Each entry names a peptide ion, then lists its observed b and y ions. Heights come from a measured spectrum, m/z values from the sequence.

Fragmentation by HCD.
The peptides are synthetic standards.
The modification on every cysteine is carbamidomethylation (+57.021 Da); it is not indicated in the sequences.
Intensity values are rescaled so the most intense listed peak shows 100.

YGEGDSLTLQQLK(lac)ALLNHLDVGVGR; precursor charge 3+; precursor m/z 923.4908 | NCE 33
175.119 13 y1
221.092 46 b2
232.140 18 y2
331.209 4 y3
350.135 14 b3
388.230 38 y4
407.156 8 b4
426.738 7 y8^2+
483.759 5 y9^2+
487.299 100 y5
522.183 12 b5
540.301 4 y10^2+
596.844 6 y11^2+
602.326 42 y6
609.215 4 b6
632.362 9 y12^2+
715.410 40 y7
722.299 3 b7
732.420 12 y13^2+
788.962 9 y14^2+
823.347 4 b8
852.469 45 y8
852.991 6 y15^2+
917.021 11 y16^2+
936.431 2 b9
966.512 69 y9
973.563 8 y17^2+
1024.087 12 y18^2+
1064.490 3 b10
1079.596 69 y10
1124.145 2 y20^2+
1192.548 3 b11
1192.680 53 y11
1263.717 84 y12
1303.201 2 y24^2+
1305.632 3 b12
1463.833 47 y13
1576.917 25 y14
1704.976 12 y15
1833.034 5 y16

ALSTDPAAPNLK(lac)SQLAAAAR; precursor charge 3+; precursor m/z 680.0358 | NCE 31
175.119 19 y1
185.128 42 b2
194.619 1 y4^2+
246.156 13 y2
272.160 16 b3
286.679 1 y6^2+
317.193 18 y3
350.709 1 y7^2+
373.208 1 b4
388.230 30 y4
459.267 68 y5
488.235 16 b5
494.283 2 y9^2+
550.825 3 y10^2+
572.352 38 y6
585.288 2 b6
607.846 1 y11^2+
626.333 2 b12^2+
656.373 52 y12^2+
669.849 1 b13^2+
691.891 7 y13^2+
700.410 27 y7
727.362 39 b8
775.936 13 y15^2+
787.442 100 y8
825.938 1 b16^2+
833.450 1 y16^2+
861.457 1 b17^2+
896.976 1 b18^2+
927.489 1 y18^2+
932.494 1 b19^2+
938.458 5 b10
987.558 27 y9
1051.542 7 b11
1100.642 8 y10
1214.685 5 y11
1251.658 2 b12
1311.738 21 y12
1338.690 1 b13
1382.775 2 y13
1453.812 1 y14
1466.749 1 b14
1550.865 1 y15

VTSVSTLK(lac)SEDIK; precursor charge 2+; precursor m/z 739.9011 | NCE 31
147.113 62 y1
201.123 100 b2
260.197 37 y2
288.155 18 b3
387.224 2 b4
452.753 9 y7^2+
503.277 11 y8^2+
591.298 29 y5
688.388 2 b7
791.415 53 y6
904.499 42 y7
1005.546 28 y8
1092.578 60 y9
1191.647 4 y10
1278.679 20 y11

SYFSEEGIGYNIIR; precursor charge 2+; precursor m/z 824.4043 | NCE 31
175.119 100 y1
251.103 29 b2
288.203 21 y2
398.171 12 b3
401.287 3 y3
515.330 8 y4
678.393 15 y5
735.415 25 y6
743.288 2 b6
848.499 6 y7
905.520 45 y8
913.394 7 b8
1034.563 36 y9
1133.479 5 b10
1163.605 12 y10
1250.638 32 y11
1397.706 6 y12

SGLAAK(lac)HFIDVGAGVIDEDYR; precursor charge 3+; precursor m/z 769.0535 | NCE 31
145.061 4 b2
175.119 16 y1
258.145 23 b3
329.182 9 b4
338.182 85 y2
349.143 1 y5^2+
400.219 6 b5
405.685 4 y6^2+
442.735 1 b8^2+
453.209 9 y3
455.219 2 y7^2+
483.730 1 y8^2+
519.249 3 y9^2+
556.790 19 b10^2+
582.252 29 y4
600.335 3 b6
606.325 3 b11^2+
634.835 13 b12^2+
670.354 7 b13^2+
697.279 57 y5
698.865 7 b14^2+
737.394 10 b7
748.399 1 b15^2+
804.941 1 b16^2+
810.363 100 y6
853.413 1 y15^2+
862.454 1 b17^2+
884.462 18 b8
909.431 16 y7
953.471 1 y16^2+
966.453 62 y8
984.489 1 b19^2+
988.989 1 y17^2+
997.547 16 b9
1024.508 2 y18^2+
1037.490 12 y9
1094.511 34 y10
1109.561 1 y20^2+
1112.573 33 b10
1193.580 7 y11
1211.642 10 b11
1268.663 5 b12
1308.607 8 y12
1339.700 2 b13
1396.722 5 b14
1421.691 1 y13
1495.790 1 b15
1568.759 1 y14
1705.818 1 y15

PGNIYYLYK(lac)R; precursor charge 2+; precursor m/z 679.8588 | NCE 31
155.081 58 b2
175.119 100 y1
269.124 93 b3
375.235 7 y2
382.208 31 b4
407.727 3 y5^2+
489.258 1 y6^2+
538.298 22 y3
545.272 9 b5
631.332 4 y9^2+
651.382 44 y4
814.446 40 y5
821.419 3 b7
977.509 71 y6
1090.593 9 y7
1204.636 9 y8
1261.658 19 y9